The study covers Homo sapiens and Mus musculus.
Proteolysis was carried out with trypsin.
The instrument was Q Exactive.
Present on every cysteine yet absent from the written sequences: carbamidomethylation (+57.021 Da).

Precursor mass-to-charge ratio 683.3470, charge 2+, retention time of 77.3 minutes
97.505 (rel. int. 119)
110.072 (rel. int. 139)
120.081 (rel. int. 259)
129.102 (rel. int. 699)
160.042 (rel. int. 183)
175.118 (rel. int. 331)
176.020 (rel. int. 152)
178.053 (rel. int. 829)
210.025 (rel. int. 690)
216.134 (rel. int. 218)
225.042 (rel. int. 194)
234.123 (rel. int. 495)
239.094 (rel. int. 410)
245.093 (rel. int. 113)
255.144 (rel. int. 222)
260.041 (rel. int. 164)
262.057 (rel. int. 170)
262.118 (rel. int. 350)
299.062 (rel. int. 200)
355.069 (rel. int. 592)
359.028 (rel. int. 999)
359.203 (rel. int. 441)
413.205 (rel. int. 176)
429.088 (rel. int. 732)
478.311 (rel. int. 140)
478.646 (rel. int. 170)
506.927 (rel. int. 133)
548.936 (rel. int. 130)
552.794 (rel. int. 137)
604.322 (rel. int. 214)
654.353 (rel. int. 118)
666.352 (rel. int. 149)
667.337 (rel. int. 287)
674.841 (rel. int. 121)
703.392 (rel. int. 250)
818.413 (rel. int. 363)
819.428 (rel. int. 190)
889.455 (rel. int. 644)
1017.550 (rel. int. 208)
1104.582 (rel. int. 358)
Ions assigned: 120.08 [imm F], 175.12 [y1], 234.12 [a2], 245.09 [b2-NH3], 262.12 [b2], 552.79 [y10(2+)], 604.32 [y5], 674.84 [parent-NH3(2+)], 703.39 [y6], 818.41 [y7], 889.46 [y8], 1017.55 [y9], 1104.58 [y10]
Possible sequences:
1. NFSKADVAQMVR: probable
Modifications: none
Elemental formula: C58H96N18O18S
Calculated monoisotopic mass: 1364.6871 Da
Share of listed intensity explained: 31%
Bond coverage: 7 of 11
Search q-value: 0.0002
Source protein: Transcription termination factor 3, mitochondrial (MTERF3, Q96E29)
Position in protein: 234-245
Species: Homo sapiens